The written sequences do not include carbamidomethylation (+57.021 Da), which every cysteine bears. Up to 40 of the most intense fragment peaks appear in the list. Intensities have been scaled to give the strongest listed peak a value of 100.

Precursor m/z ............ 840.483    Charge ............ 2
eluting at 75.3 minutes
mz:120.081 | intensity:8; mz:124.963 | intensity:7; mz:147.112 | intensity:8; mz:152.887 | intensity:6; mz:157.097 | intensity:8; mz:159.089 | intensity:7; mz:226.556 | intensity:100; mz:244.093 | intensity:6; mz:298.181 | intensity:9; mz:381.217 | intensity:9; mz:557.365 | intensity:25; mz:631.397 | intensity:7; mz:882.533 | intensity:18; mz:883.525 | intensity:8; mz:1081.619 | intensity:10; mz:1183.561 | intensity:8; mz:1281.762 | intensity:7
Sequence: SPLTSIAQPDIPVTIK, 90%
Bonds covered: 6 of 15; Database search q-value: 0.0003; Protein match: SEC7 domain-containing protein (FOMPIDRAFT_153144, S8EJQ0); Position in protein: 1335-1350; Observed mass: 1678.951 Da
Interpreted peaks:
mz:120.081 | intensity:8 | id:unknown; mz:124.963 | intensity:7 | id:unknown; mz:147.112 | intensity:8 | id:y1; mz:152.887 | intensity:6 | id:unknown; mz:157.097 | intensity:8 | id:a2; mz:159.089 | intensity:7 | id:unknown; mz:226.556 | intensity:100 | id:unknown; mz:244.093 | intensity:6 | id:unknown; mz:298.181 | intensity:9 | id:b3; mz:381.217 | intensity:9 | id:b4-H2O; mz:557.365 | intensity:25 | id:y5; mz:631.397 | intensity:7 | id:unknown; mz:882.533 | intensity:18 | id:y8; mz:883.525 | intensity:8 | id:unknown; mz:1081.619 | intensity:10 | id:y10; mz:1183.561 | intensity:8 | id:unknown; mz:1281.762 | intensity:7 | id:y12

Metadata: Sample organism: Fomitopsis pinicola. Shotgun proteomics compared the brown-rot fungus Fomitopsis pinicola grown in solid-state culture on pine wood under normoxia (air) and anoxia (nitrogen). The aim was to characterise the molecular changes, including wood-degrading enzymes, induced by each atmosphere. Peptides were produced with trypsin as the protease. Mass spectrometer: Orbitrap Exploris 480.